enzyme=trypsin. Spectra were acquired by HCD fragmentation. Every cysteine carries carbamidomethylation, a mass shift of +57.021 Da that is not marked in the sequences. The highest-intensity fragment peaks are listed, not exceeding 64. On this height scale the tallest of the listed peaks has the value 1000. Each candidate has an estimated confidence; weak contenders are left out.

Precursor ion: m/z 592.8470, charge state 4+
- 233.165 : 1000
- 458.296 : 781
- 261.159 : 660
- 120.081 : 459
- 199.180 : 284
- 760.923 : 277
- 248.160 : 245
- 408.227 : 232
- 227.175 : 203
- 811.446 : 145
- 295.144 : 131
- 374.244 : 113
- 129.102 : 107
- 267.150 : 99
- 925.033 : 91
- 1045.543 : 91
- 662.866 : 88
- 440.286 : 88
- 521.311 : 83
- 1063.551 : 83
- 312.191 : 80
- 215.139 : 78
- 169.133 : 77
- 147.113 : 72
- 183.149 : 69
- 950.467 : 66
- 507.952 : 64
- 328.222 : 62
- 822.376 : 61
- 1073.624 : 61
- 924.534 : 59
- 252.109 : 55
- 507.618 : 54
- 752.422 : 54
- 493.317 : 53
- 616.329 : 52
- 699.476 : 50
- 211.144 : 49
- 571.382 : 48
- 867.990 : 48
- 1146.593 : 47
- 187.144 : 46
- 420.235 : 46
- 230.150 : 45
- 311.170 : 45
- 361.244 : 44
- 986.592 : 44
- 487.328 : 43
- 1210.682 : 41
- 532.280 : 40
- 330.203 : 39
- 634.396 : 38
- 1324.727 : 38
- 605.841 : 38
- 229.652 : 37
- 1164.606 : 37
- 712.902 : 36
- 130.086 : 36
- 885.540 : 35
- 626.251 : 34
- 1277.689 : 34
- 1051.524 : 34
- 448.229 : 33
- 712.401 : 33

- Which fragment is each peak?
  147.11,y1+ +K
248.16,y2+ +T
361.24,y3+ +L
458.30,y4+ +P
229.65,y4++
571.38,y5+ +I
699.48,y6+ +K
885.54,y8+ +AD
986.59,y9+ +T
1073.62,y10+ +S
1210.68,y11+ +H
605.84,y11++
1324.73,y12+ +N
662.87,y12++
712.40,y13++ +V
760.92,y14++ +P
507.62,y14+++
811.45,y15++ +T
867.99,y16++ +L
924.53,y17++ +L
261.16,b2+ +LF
408.23,b3+ +F
521.31,b4+ +I
634.40,b5+ +L
129.10,y1-H2O+
130.09,y1-NH3+
230.15,y2-H2O+
440.29,y4-H2O+
233.17,a2+
493.32,a4+
183.15,int IP-CO
187.14,int LT-CO
199.18,int IL-CO
211.14,int IP
215.14,int LT
227.18,int IL
252.11,int NH
267.15,int FF-CO
295.14,int FF
311.17,int PVN
312.19,int LTP
328.22,int LLT
374.24,int FIL
448.23,int PVNH
487.33,int FILL
120.08,F immonium
507.95,y14+++ isotope
712.90,y13++ isotope
925.03,y17++ isotope

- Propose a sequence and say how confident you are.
  LFFILLTPVNHSTADKIPLTK (confidence 99%)

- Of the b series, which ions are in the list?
  b2, b3, b4 and b5.

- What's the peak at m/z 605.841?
  m/z 605.841 corresponds to y11++, i.e. the last 11 residues (HSTADKIPLTK), charge 2+.

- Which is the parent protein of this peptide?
  Intermembrane lipid transfer protein VPS13A (VPS13A, Q96RL7), residues 1938 to 1958.

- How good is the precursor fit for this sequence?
  Computed m/z 592.8464, giving +1.0 ppm error.